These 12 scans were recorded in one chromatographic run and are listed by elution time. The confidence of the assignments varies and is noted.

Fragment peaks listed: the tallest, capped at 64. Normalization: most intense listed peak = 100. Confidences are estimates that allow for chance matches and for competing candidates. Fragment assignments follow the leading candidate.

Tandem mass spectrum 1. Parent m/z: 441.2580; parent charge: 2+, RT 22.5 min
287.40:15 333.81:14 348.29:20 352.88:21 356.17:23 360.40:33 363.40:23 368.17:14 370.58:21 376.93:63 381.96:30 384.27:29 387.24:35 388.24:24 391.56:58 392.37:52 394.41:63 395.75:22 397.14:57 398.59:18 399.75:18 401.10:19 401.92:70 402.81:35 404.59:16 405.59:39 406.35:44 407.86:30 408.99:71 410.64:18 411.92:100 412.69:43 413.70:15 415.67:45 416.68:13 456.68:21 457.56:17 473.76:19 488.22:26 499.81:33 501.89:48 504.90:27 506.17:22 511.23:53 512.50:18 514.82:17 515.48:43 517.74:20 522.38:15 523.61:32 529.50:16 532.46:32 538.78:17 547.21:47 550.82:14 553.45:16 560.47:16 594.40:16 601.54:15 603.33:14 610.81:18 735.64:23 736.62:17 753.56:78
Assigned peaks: nothing assigned
Candidates: no reliable match
Observed mass: 880.501 Da

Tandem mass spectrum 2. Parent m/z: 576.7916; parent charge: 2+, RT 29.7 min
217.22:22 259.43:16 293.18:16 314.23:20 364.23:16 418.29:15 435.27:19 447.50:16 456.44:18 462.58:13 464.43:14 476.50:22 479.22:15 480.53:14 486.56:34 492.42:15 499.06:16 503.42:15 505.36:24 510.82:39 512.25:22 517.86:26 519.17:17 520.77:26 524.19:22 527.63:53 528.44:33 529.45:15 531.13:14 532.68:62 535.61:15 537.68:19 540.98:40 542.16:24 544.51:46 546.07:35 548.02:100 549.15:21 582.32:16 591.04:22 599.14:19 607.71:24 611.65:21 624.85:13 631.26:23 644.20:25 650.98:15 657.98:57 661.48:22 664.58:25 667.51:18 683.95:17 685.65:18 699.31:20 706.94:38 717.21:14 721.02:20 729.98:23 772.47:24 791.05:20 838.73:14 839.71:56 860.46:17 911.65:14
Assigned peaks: nothing assigned
Candidates: unassigned
Observed mass: 1151.569 Da

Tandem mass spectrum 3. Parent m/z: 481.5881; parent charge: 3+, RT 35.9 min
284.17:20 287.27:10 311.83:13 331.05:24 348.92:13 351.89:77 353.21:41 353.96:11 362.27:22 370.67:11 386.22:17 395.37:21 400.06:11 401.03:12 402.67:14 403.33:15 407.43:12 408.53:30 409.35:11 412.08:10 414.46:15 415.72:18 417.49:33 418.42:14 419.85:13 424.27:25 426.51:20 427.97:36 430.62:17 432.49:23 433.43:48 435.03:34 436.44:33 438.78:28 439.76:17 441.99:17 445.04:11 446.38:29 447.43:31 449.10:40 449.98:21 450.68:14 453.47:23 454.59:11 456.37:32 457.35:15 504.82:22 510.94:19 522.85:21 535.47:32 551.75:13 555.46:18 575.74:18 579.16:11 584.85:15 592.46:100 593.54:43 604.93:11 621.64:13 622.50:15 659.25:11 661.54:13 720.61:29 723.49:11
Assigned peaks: nothing assigned
Candidates: no peptide assigned
Observed mass: 1441.742 Da

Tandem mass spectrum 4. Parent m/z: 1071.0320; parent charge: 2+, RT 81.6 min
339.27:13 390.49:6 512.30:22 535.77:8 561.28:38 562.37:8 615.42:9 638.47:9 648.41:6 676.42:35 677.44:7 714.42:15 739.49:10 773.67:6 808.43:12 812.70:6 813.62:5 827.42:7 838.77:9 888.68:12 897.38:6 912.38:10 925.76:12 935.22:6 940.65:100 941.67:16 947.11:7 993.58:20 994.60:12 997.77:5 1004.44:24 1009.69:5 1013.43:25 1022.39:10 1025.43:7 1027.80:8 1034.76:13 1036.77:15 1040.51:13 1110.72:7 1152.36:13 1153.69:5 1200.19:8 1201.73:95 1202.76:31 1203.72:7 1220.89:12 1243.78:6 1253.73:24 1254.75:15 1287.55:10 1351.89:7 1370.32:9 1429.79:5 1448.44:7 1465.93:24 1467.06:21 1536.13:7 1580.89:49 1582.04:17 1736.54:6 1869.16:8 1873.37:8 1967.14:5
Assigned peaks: b8 at 940.65 | y11 at 1201.73 | b14 at 1580.89 | y5 at 561.28 | y6 at 676.42 | y11 iso1 at 1202.76 | b11 at 1253.73 | b13 at 1465.93 | b13 iso1 at 1467.06 | b14 iso1 at 1582.04 | b8 iso1 at 941.67 | b11 iso1 at 1254.75 | y8 at 888.68 | b7-NH3 at 808.43 | y5 iso1 at 562.37 | b9 at 1027.80 | y6 iso1 at 677.44 | y15-H2O^2+ at 827.42 | y7-H2O at 773.67 | b18 at 1967.14 | b9-H2O at 1009.69 | y13 at 1429.79
Candidates:
#1 LREALEIDSPEPDDGMVVR | fairly confident
Theoretical neutral mass: 2140.0470 Da
Explained intensity: 56%
Backbone bonds with an ion: 7 of 18
Observed mass: 2140.049 Da

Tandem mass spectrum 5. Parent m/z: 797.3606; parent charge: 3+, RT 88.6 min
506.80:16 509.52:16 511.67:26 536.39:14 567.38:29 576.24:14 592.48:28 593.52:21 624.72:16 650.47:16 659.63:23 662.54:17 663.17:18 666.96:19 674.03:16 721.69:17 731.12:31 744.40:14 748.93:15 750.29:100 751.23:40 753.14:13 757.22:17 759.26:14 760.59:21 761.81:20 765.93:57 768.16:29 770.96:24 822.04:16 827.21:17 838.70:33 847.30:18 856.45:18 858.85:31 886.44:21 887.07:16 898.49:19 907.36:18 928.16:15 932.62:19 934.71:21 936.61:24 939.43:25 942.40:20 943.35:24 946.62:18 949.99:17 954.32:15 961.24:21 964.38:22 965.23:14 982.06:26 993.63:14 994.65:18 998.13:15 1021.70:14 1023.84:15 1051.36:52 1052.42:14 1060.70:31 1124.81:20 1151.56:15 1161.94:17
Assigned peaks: y18^3+ at 750.29 | y17^2+ or b18^2+ at 1051.36 | y14^2+ at 886.44 | y18^2+ at 1124.81 | y13^2+ at 822.04 | y16^2+ at 993.63
Candidates:
#1 AAFDDVEIHLEEPYDHYGNR | tentative
Observed mass: 2389.060 Da

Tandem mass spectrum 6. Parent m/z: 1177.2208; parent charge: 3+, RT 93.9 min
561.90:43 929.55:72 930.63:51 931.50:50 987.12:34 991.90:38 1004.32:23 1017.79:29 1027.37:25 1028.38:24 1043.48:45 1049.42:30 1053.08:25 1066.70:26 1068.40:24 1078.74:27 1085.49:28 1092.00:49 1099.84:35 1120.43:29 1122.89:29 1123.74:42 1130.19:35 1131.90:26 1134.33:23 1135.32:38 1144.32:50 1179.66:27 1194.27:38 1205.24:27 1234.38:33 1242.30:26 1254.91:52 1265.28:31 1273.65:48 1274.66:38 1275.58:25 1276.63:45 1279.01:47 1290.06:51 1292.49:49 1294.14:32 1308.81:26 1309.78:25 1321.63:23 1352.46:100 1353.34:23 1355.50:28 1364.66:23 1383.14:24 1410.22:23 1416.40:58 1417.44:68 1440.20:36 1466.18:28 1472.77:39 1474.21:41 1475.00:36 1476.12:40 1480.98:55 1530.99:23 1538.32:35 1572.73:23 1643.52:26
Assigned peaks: nothing assigned
Candidates: not identified
Observed mass: 3528.641 Da

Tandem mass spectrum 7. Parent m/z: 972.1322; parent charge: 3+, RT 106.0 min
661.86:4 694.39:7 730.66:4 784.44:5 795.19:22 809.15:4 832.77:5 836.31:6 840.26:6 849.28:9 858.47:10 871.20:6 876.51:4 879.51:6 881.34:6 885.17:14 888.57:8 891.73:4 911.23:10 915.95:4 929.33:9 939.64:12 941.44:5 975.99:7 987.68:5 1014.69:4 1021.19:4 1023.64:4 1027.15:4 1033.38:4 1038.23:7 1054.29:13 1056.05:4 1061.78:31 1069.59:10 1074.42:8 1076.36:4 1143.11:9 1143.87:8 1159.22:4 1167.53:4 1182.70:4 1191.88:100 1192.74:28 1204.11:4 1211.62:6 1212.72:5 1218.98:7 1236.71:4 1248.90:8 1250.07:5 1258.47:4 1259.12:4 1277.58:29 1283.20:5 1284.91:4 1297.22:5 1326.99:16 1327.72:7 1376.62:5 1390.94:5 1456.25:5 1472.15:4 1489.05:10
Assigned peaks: y21^2+ at 1191.88 | y19^2+ at 1061.78 | y23^2+ at 1277.58 | y24^2+ at 1326.99 | b16^2+ at 885.17 | y16^2+ at 911.23 | y20^2+ at 1143.11
Candidates:
#1 VYVGNPYGEDGEMLEDTSLDRLSNIK | fairly confident
Theoretical neutral mass: 2913.3702 Da
Explained intensity: 36%
Backbone bonds with an ion: 7 of 25
From protein: Large ribosomal subunit protein uL13 (rpl13, D4GWY1)
Residues: 103-128
Observed mass: 2913.375 Da

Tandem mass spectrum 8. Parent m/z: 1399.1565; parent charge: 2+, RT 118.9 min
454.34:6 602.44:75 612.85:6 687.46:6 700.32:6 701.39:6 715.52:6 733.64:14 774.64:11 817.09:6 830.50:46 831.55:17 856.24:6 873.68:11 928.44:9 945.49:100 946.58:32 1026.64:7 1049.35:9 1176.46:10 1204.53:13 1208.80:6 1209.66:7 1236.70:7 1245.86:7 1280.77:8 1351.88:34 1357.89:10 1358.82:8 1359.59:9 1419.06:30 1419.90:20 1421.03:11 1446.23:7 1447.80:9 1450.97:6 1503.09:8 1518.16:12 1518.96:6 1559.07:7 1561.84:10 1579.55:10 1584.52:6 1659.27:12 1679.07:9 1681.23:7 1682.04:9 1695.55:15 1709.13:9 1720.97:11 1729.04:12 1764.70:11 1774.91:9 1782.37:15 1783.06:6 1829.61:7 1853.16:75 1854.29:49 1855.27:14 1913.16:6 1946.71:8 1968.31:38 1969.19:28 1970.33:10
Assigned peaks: b8 at 945.49 | y17 at 1853.16 | y5 at 602.44 | y17 iso1 at 1854.29 | b7 at 830.50 | y18 at 1968.31 | a12 at 1351.88 | b8 iso1 at 946.58 | y13 at 1419.06 | y18 iso1 at 1969.19 | y13 iso1 at 1419.90 | b7 iso1 at 831.55 | y16 at 1782.37 | y14 at 1518.16 | y7 at 774.64 | b8-NH3 at 928.44 | y15 iso1 at 1682.04 | b11 at 1280.77 | y15 at 1681.23 | b6 at 715.52 | y11 at 1208.80 | a6 at 687.46 | y14 iso1 at 1518.96
Candidates:
#1 [Gln->pyro-Glu]-QVRFNSDDATYVPISAFEGDNIAER | fairly confident
Theoretical neutral mass: 2796.2991 Da
Explained intensity: 64%
Backbone bonds with an ion: 10 of 24
Observed mass: 2796.298 Da

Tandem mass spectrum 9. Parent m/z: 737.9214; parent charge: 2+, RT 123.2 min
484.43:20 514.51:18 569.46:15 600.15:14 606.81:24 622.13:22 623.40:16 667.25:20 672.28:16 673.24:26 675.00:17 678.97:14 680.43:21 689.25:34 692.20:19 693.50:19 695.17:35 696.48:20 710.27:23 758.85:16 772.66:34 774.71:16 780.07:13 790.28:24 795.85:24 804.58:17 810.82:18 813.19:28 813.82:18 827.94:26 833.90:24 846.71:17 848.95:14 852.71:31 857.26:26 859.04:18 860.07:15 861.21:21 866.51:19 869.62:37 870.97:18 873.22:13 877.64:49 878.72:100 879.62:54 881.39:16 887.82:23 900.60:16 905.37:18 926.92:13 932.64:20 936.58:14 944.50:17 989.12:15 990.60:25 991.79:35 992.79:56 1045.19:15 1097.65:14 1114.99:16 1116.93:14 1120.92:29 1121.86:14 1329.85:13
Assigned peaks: nothing assigned
Candidates: unassigned
Observed mass: 1473.828 Da

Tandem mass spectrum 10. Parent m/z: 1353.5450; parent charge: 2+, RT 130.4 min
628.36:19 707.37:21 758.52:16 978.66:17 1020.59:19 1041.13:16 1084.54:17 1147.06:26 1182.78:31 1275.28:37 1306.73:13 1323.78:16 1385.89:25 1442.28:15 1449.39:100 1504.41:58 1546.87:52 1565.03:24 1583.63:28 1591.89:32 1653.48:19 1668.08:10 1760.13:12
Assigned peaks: nothing assigned
Candidates: unknown
Observed mass: 2705.075 Da

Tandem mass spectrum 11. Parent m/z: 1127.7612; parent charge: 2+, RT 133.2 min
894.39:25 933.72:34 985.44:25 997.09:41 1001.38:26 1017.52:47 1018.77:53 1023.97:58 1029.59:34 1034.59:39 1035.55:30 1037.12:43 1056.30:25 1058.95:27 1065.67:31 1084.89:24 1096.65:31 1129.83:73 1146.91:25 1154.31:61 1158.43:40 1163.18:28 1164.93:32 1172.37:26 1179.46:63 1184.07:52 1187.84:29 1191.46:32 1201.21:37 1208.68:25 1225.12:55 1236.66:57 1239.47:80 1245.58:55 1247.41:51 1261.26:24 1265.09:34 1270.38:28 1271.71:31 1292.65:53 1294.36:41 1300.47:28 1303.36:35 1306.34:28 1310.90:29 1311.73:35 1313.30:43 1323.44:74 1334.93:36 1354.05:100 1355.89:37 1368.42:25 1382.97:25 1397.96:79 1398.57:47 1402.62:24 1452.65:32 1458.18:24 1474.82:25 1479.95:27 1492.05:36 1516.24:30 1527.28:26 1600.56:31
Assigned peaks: nothing assigned
Candidates: unidentified
Observed mass: 2253.508 Da

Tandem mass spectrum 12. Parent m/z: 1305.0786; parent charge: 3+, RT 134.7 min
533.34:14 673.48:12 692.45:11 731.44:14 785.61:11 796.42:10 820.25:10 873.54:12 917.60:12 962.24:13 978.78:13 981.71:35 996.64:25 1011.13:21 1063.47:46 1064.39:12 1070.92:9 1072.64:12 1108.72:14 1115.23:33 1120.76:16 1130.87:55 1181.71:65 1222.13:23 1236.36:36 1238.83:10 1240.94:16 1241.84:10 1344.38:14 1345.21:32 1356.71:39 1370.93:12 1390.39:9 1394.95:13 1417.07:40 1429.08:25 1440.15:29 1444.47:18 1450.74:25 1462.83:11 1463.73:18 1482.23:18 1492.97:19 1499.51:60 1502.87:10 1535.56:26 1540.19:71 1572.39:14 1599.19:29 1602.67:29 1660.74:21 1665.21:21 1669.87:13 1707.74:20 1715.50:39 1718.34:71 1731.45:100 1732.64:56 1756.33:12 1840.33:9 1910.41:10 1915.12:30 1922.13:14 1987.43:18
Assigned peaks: nothing assigned
Candidates: no confident match
Observed mass: 3912.214 Da

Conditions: Taxonomy: Haloferax volcanii. The sample: material: cytoplasmic extract, nickel affinity eluate; extract: His6-tag co-affinity isolation, tryptic digest. Enzyme: trypsin. The peptide ions were fragmented by CID; the mass spectrometer was LTQ Orbitrap Velos. Fragment m/z values are accurate only to about 0.5.